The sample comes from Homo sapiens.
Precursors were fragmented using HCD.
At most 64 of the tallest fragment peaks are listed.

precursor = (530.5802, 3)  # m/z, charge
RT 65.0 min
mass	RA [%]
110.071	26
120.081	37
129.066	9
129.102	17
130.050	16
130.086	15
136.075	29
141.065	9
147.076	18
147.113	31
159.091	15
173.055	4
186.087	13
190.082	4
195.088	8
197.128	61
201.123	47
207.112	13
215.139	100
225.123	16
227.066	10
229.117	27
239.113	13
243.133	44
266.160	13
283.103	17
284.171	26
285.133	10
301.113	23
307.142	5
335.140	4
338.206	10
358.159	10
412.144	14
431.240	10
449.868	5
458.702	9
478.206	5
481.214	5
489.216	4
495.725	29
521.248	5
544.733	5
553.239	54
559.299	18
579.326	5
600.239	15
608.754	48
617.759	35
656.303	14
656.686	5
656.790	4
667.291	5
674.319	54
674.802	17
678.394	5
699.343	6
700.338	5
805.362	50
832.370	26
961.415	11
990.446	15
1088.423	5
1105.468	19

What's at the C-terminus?
Residue: lysine (K).

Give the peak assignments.
147.113  y1+ +K
284.171  y2+ +H
431.240  y3+ +F
559.299  y4+ +Q
674.319  y5+ +D
805.362  y6+ +M
990.446  y8+ +GQ
495.725  y8++
1105.468  y9+ +D
553.239  y9++
617.759  y10++ +E
449.868  y11+++ +L
243.133  b2+ +EL
129.102  y1-H2O+
130.086  y1-NH3+
266.160  y2-H2O+
458.702  y7-NH3++
544.733  y9-NH3++
608.754  y10-H2O++
225.123  b2-H2O+
338.206  b3-H2O+
215.139  a2+
173.055  internal-DG
186.087  internal-GQ
285.133  internal-FH
301.113  internal-DGQ
358.159  internal-LED
110.071  imm. H
120.081  imm. F

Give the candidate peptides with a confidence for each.
1. ELLEDGQMDQFHK | almost certain